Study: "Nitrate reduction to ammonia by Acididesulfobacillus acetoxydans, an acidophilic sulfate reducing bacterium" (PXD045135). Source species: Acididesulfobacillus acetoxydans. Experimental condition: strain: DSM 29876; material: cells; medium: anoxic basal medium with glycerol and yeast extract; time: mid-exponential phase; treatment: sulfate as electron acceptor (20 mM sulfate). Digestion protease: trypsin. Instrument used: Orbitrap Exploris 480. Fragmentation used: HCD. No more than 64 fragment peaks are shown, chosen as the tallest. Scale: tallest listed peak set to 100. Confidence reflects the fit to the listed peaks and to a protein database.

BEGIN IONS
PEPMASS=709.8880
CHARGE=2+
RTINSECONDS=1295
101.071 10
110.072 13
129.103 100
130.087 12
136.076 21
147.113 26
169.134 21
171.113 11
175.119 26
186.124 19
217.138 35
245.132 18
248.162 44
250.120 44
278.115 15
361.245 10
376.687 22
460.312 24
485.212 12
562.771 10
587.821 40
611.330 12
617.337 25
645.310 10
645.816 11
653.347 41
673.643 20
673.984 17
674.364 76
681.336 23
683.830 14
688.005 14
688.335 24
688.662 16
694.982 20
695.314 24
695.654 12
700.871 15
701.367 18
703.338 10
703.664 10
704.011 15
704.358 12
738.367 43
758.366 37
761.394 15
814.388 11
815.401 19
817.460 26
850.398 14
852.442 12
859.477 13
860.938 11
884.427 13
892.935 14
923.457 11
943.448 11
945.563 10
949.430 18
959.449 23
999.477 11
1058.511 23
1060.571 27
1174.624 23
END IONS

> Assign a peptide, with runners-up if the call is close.
1) LMNDKEIDVLTK (prob. 0.99)

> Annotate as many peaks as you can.
129.103 (y1-18) | 130.087 (y1-17) | 147.113 (y1) | 217.138 (a2) | 245.132 (b2) | 248.162 (y2) | 361.245 (y3) | 460.312 (y4) | 587.821 (y10(2+)) | 653.347 (y11(2+)) | 700.871 (precursor-18(2+)) | 701.367 (precursor-17(2+)) | 817.460 (y7) | 945.563 (y8) | 959.449 (b8) | 1058.511 (b9) | 1174.624 (y10)

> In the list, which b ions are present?
b2, b8 and b9.

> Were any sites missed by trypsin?
1 found, after K5.

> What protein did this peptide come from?
Transcriptional regulator Spx (DEACI_0914, A0A8S0WEM1), residues 244 to 255.